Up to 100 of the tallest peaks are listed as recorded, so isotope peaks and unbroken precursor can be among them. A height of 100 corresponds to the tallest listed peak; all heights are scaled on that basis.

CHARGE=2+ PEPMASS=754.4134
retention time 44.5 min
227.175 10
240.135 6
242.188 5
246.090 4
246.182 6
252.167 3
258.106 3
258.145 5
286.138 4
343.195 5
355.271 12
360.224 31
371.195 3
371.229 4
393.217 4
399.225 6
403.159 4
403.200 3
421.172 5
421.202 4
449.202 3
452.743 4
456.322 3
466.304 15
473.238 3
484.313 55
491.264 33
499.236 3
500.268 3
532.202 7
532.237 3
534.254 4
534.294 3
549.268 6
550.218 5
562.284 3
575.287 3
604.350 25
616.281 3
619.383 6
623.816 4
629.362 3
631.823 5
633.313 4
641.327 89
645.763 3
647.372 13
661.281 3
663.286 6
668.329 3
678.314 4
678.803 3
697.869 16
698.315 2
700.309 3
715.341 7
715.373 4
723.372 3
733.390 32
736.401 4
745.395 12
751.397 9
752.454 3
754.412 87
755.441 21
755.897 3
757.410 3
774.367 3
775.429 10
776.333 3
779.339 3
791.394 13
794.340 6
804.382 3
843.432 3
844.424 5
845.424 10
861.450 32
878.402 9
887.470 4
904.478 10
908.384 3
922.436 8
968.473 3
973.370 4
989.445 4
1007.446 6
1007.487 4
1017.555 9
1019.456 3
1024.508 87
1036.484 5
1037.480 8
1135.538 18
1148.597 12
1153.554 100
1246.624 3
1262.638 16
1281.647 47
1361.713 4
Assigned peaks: 227.175 is b2, 240.135 is internal KE-H2O, 242.188 is internal LK, 246.090 is internal MN, 246.182 is y2, 258.106 is internal QE, 258.145 is internal KE, 343.195 is y3-NH3, 355.271 is b3, 360.224 is y3, 371.229 is internal LKE, 403.159 is internal EYQ-H2O, 421.172 is internal EYQ, 452.743 is b7++, 466.304 is b4-H2O, 484.313 is b4, 491.264 is y4, 534.254 is internal YQEL, 534.294 is internal LKEY, 549.268 is internal KEYQ, 604.350 is y5, 619.383 is a5, 629.362 is b5-H2O, 631.823 is b10++, 641.327 is y10++, 647.372 is b5, 697.869 is y11++, 715.373 is y6-H2O, 733.390 is y6, 754.412 is p++, 775.429 is b6, 843.432 is y7-H2O, 844.424 is y7-NH3, 861.450 is y7, 904.478 is b7, 1007.487 is y8-NH3, 1017.555 is b8, 1024.508 is y8, 1135.538 is y9-H2O, 1148.597 is b9, 1153.554 is y9, 1262.638 is b10, 1281.647 is y10, 1361.713 is b11
Ranked matches:
1. LLKEYQELMNVK: 0.99
Modified residues: none
Share of listed intensity explained: 76%
Bonds covered: 11 of 11
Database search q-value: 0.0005
Precursor neutral mass: 1506.812 Da
Stretches of unproven order: none

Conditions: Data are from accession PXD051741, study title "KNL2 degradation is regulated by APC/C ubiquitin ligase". The sample was prepared from Arabidopsis thaliana. The sample: extract: IgG bead affinity purification, in-gel tryptic digest. Protein cleavage by trypsin. Spectra were acquired on maXis.